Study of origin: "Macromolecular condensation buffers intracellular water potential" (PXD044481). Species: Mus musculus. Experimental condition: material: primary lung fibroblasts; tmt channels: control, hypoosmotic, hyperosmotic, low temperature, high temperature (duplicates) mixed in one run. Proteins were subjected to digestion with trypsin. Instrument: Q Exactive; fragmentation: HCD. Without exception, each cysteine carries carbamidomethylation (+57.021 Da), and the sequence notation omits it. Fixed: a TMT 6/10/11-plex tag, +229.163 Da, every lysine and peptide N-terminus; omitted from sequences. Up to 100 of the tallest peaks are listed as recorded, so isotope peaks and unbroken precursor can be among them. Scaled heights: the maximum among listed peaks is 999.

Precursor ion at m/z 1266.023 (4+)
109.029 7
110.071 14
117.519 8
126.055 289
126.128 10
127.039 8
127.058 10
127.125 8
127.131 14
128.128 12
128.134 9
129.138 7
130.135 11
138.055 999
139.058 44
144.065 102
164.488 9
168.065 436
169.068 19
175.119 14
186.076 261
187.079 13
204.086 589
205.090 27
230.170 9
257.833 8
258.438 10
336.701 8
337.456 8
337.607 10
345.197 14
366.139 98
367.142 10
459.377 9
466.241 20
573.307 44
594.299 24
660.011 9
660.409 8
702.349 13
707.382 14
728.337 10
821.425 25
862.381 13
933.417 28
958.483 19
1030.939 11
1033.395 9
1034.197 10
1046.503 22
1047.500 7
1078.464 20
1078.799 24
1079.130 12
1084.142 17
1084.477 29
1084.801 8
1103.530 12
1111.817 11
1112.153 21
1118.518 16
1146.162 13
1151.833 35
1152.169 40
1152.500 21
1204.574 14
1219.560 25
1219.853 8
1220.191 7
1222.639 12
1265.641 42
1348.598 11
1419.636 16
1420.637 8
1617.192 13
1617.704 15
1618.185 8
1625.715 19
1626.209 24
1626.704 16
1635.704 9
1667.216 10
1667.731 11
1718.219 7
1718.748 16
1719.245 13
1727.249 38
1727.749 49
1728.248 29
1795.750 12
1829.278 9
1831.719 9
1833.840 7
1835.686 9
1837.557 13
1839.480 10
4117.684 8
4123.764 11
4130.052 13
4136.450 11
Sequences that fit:
- DLDECALGTHNCSEAETCHNIQGSFR carrying about 1810 Da of N-glycan of unsettled composition, taking the precursor as the M+1 isotope peak | probable
Observed mass: 5060.063 Da
Ions assigned: 110.071 (immonium H); 126.128 (reporter); 127.125 (reporter); 127.131 (reporter); 128.128 (reporter); 128.134 (reporter); 129.138 (reporter); 130.135 (reporter); 138.055 (HexNAc fragment oxonium); 139.058 (HexNAc fragment oxonium isotope); 144.065 (HexNAc fragment oxonium); 168.065 (HexNAc-2H2O oxonium); 169.068 (HexNAc-2H2O oxonium isotope); 175.119 (y1); 186.076 (HexNAc-H2O oxonium); 187.079 (HexNAc-H2O oxonium isotope); 204.086 (HexNAc oxonium); 205.090 (HexNAc oxonium isotope); 230.170 (intact tag); 345.197 (b1); 366.139 (HexHexNAc oxonium); 367.142 (HexHexNAc oxonium isotope); 466.241 (y4); 573.307 (b3); 594.299 (y5); 702.349 (b4); 707.382 (y6); 728.337 (b11++); 821.425 (y7); 862.381 (b5); 933.417 (b6); 958.483 (y8); 1046.503 (b7); 1047.500 (b7 isotope); 1084.142 (Y0+++); 1084.477 (Y0+++ isotope); 1103.530 (b8); 1118.518 (y9); 1151.833 (Y1+++); 1152.169 (Y1+++ isotope); 1152.500 (Y1+++ 2nd isotope); 1204.574 (b9); 1219.560 (y10); 1348.598 (y11); 1419.636 (y12); 1420.637 (y12 isotope); 1625.715 (Y0++); 1626.209 (Y0++ isotope); 1626.704 (Y0++ 2nd isotope); 1727.249 (Y1++); 1727.749 (Y1++ isotope); 1728.248 (Y1++ 2nd isotope); 1795.750 (y15)